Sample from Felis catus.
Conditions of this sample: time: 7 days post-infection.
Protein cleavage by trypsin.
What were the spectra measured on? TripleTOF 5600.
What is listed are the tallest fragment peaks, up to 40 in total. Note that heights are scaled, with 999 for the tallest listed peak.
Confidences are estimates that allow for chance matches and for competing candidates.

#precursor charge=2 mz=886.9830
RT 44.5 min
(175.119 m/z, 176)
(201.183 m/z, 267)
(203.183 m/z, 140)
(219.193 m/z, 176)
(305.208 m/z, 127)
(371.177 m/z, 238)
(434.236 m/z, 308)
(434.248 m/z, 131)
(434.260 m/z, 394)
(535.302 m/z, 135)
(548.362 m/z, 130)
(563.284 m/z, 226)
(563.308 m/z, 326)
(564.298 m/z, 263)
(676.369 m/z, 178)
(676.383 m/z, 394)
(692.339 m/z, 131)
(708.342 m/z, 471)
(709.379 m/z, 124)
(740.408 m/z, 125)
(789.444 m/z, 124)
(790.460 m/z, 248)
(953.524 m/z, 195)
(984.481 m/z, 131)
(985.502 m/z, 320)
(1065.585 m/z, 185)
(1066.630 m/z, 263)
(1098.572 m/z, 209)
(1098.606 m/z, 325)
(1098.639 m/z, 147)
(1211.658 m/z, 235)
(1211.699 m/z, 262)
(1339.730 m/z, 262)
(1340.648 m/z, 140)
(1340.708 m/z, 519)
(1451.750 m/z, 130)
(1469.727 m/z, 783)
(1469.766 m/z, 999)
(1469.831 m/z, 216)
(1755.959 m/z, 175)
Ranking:
* [iTRAQ8plex]-EEIIYLPC[Carbamidomethyl]IYR (secure, 99%)
Modified residues: an iTRAQ 8-plex tag on the N-terminus and carbamidomethylation on C8; Theoretical neutral mass: 1771.9485 Da; Precursor error: +1.6 ppm; Share of listed intensity explained: 27%; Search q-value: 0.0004; Protein: Methanethiol oxidase (SELENBP1, A0ABI7Z859); Location: 33-43; Protein's organism: Felis catus; Observed mass: 1771.951 Da
Explained peaks: y1 at 175.119, LPC[Carbamidomethyl] internal at 371.177, y3-NH3 at 434.236, b1 at 434.260, a2 at 535.302, b2 at 563.308, b3 at 676.383, y5 at 708.342, y7 at 984.481, y10 at 1339.730